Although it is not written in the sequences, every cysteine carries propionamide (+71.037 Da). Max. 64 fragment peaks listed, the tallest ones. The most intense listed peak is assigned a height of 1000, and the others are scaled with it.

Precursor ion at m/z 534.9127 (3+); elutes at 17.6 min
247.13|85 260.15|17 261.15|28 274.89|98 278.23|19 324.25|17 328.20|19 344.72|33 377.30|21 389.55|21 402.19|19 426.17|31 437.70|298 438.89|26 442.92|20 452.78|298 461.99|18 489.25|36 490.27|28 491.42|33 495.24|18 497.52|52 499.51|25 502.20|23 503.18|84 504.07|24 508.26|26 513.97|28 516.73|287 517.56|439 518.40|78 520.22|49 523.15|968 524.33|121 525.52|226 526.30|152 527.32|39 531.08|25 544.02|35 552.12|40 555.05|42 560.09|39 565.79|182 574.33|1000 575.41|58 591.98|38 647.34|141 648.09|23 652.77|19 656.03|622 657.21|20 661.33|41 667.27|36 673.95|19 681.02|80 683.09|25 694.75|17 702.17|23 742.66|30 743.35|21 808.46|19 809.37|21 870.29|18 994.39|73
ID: EYYNETDEAVNKK
Assignment confidence: secure
Chemical formula: C69H103N17O27
Monoisotopic mass: 1601.7209 Da
Mass error: -2.9 ppm
Explained intensity: 57%
Bonds covered: 6 of 12
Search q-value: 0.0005
Protein match: Triosephosphate isomerase (tpiA, A0A4P9CB37)
Protein positions: 100-112
Precursor neutral mass: 1601.716 Da
Order taken from the database: E1-Y2, T6-D7, A9-K13
Ion assignments:
* 344.72 = y6^2+
* 437.70 = y11^3+
* 452.78 = y8^2+
* 517.56 = y9^2+
* 523.15 = b8^2+
* 552.12 = b4-H2O
* 574.33 = y10^2+
* 656.03 = y11^2+

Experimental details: Biological source: Eubacterium maltosivorans. The digesting enzyme was trypsin. Fragmentation: CID; instrument: LTQ Orbitrap. Expect fragment mass errors of up to 0.5 m/z.